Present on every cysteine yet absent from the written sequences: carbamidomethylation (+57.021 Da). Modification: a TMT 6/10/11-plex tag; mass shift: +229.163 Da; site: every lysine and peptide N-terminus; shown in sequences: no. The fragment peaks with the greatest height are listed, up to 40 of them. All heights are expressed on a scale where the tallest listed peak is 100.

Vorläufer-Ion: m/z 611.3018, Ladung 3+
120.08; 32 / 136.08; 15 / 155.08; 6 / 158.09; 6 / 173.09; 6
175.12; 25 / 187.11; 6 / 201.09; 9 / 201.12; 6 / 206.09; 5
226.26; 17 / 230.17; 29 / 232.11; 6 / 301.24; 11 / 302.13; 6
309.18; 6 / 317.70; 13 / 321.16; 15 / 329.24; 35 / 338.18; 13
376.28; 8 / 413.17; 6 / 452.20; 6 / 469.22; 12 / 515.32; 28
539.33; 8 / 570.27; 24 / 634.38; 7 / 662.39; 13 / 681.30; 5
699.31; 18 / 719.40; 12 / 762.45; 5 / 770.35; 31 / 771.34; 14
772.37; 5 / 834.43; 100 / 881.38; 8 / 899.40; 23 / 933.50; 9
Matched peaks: {"175.12": "y1 +R", "338.18": "y2 +Y", "469.22": "y3 +M", "570.27": "y4 +T", "699.31": "y5 +E", "770.35": "y6 +A", "899.40": "y7 +E", "329.24": "b1 +V", "515.32": "b2 +W", "662.39": "b3 +F", "719.40": "b4 +G", "834.43": "b5 +D", "933.50": "b6 +V", "158.09": "y1-NH3", "321.16": "y2-NH3", "452.20": "y3-NH3", "681.30": "y5-H2O", "881.38": "y7-H2O", "301.24": "a1", "634.38": "a3", "173.09": "int. EA-CO", "201.09": "int. EA", "302.13": "int. AET", "120.08": "imm(F)", "136.08": "imm(Y)", "230.17": "whole tag"}
Best match: VWFGDVEAETMYR - 0.99
Modified residues: only the fixed ones; Formula: C81[13C]4H123N18[15N]O24S; Calculated monoisotopic mass: 1830.8814 Da; Precursor error: +1.2 ppm; Bonds covered: 12 of 12; Measured neutral mass: 1830.884 Da; Stretches of unproven order: none

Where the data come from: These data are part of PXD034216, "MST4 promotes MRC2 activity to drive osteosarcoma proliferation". The sample is from Homo sapiens. Experimental condition: strain: SaOS-2; material: osteosarcoma cells; tmt mix: MST4 overexpression and empty vector control, three replicates each. The digestion used trypsin. Instrument used: Orbitrap Fusion. Fragmentation used: HCD.